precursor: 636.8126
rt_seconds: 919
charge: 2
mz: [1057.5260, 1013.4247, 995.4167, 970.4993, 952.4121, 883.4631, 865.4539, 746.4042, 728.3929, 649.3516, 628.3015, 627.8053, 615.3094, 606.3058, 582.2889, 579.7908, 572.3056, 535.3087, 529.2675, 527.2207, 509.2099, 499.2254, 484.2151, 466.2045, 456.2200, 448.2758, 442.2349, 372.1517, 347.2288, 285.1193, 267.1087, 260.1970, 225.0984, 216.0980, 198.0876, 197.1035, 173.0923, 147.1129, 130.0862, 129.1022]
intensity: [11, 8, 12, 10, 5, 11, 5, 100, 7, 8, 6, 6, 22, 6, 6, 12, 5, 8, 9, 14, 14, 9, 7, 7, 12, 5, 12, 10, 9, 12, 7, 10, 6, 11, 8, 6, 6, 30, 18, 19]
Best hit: (carb)-ATSSHPNSTSLK (99%)
PTMs: carbamylation on the N-terminus
Elemental formula: C51H85N17O21
Intensity explained: 83%
Backbone bonds with an ion: 11 of 11
Order not fixed by the main ion series: none
Ion assignments:
147.1129 y1
260.1970 y2
347.2288 y3
448.2758 y4
535.3087 y5
649.3516 y6
746.4042 y7
883.4631 y8
442.2349 y8^2
970.4993 y9
1057.5260 y10
529.2675 y10^2
579.7908 y11^2
216.0980 b2
527.2207 b5
1013.4247 b10
129.1022 y1-H2O
130.0862 y1-NH3
728.3929 y7-H2O
865.4539 y8-H2O
198.0876 b2-H2O
285.1193 b3-H2O
372.1517 b4-H2O
509.2099 b5-H2O
995.4167 b10-H2O
499.2254 a5
627.8053 parent-H2O^2
628.3015 parent-NH3^2
197.1035 int(SH-CO)
225.0984 int(SH)

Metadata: Taxon: Homo sapiens. Conditions of this sample: clinical group: histologically normal; time: adult; material: CD4+ T cells; extract: basic reversed-phase peptide fractionation; method: basic reversed-phase fractionation, LTQ Orbitrap Elite; fraction: 09. Cleaved with trypsin. The peptide ions were fragmented by HCD.